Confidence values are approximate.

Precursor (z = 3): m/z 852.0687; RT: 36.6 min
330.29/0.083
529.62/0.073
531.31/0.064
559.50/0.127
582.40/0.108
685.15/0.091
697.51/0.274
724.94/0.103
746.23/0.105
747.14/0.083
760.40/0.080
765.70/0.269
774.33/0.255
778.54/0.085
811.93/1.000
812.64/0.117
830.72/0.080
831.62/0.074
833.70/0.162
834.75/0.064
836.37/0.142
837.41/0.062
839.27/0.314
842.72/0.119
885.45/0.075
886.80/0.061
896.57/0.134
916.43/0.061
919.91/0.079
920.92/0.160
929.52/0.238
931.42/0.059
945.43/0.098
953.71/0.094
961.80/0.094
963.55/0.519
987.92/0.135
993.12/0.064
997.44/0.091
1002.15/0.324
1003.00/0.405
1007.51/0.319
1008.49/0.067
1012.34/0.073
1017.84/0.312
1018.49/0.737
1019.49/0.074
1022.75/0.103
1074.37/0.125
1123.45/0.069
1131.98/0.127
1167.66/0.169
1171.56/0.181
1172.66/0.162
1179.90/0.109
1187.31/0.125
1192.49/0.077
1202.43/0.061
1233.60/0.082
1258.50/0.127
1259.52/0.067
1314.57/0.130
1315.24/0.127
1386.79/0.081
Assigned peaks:
697.51  y6
1007.51  y8 +FY
1192.49  y10 +NA
896.57  y16^2
953.71  y17^2 +N
1017.84  y18^2 +E
1074.37  y19^2 +L
1131.98  y20^2 +D
1167.66  y21^2 +A
531.31  b10^2
774.33  b15^2
929.52  b17^2 +FY
1187.31  b22^2
582.40  y5-H2O
746.23  b7-NH3
916.43  b9-NH3
839.27  b16-H2O^2 or b16-NH3^2
1008.49  y8 M+1
Top hit: GYADLENGIKGEDNAFYPHPIAY
Probability: 0.99
Other possibilities: nothing close
Mods: none
Formula: C117H164N28O37
Monoisotopic mass: 2553.1812 Da
Error: +1.2 ppm
Cleavages seen: 11 of 22
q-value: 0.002
Taxon: Acetobacterium wieringae
Precursor neutral mass: 2553.184 Da
Cleavage: one end was not made by the enzyme
Order taken from the database: G1-Y2, G8-K10, G11-D13, N14-A15, F16-Y17, P18-A22

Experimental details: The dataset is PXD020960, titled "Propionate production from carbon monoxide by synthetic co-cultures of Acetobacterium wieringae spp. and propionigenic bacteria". The study's record names Acetobacterium wieringae and Anaerotignum neopropionicum DSM 3847. Cell pellets lysed in SDS buffer with sonication; 60 µg protein run shortly on SDS-PAGE, lane cut into four slices, reduced, alkylated, in-gel trypsin digested, C18 cleanup; nanoLC C18 reversed phase, LTQ-Orbitrap XL positive mode, data-dependent CID MS/MS, label-free quantitation. Sample details: strain: Acetobacterium wieringae strain JM + Anaerotignum neopropionicum DSM 3847; material: cell pellet; treatment: carbon monoxide with 20 mM acetate; medium: basal medium with 1 mM formate, 0.1 g/L yeast extract, 20 mM acetate, CO/N2/CO2 (50:30:20) headspace; time: day 4; extract: SDS lysate, in-gel trypsin digest; fraction: gel slice 2. Protein cleavage by trypsin. Fragmented using CID. Fragments were measured at unit resolution, so match them within 0.5 m/z.